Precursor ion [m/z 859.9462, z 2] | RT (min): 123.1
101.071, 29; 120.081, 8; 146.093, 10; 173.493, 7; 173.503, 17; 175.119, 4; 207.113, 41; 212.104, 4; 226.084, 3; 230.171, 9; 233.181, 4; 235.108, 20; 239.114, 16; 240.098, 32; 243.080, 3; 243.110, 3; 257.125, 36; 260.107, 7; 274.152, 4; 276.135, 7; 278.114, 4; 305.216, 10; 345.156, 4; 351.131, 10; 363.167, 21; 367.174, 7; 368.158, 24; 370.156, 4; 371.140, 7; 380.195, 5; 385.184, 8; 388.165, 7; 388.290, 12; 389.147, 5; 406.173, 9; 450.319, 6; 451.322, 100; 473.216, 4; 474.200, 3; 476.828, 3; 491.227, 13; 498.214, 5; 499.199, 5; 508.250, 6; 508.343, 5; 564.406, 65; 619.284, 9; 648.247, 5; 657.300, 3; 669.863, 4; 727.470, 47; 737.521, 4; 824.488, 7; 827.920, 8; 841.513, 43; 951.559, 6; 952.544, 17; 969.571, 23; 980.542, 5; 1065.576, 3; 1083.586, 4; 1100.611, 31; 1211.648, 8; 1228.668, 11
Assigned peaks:
  451.32 y1 +K[TMTpro]
  564.41 y2 +L
  727.47 y3 +Y
  841.51 y4 +N
  969.57 y5 +Q
  1100.61 y6 +M
  1228.67 y7 +Q
  235.11 b2 +SF
  363.17 b3 +Q
  491.23 b4 +Q
  619.28 b5 +Q
  824.49 y4-NH3
  952.54 y5-NH3
  1083.59 y6-NH3
  1211.65 y7-NH3
  345.16 b3-H2O
  473.22 b4-H2O
  474.20 b4-NH3
  207.11 a2
  243.11 int(QN)
  257.13 int(QQ)
  260.11 int(QM)
  276.14 int(FQ)
  278.11 int(NY)
  385.18 int(QQQ)
  388.17 int(QQM)
  406.17 int(QNY)
  101.07 immonium Q
  120.08 immonium F
  305.22 intact tag
Candidates, best first: {"SFQQQMQNYLK[TMTpro]": 0.99}
Mods: a TMTpro tag on K11
Molecular formula: C70[13C]7H120N18[15N]2O22S
Calculated mass: 1717.8782 Da
Matched intensity: 70%
Protein: CD63 antigen (Cd63, P41731)
Position in protein: 118-128
Measured neutral mass: 1717.878 Da
Stretches of unproven order: S1-F2

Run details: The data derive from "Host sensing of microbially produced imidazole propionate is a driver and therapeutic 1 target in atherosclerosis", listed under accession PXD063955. Taxon: Mus musculus. The digestion used trypsin. The peptide ions were fragmented by HCD; the mass spectrometer was Orbitrap Fusion.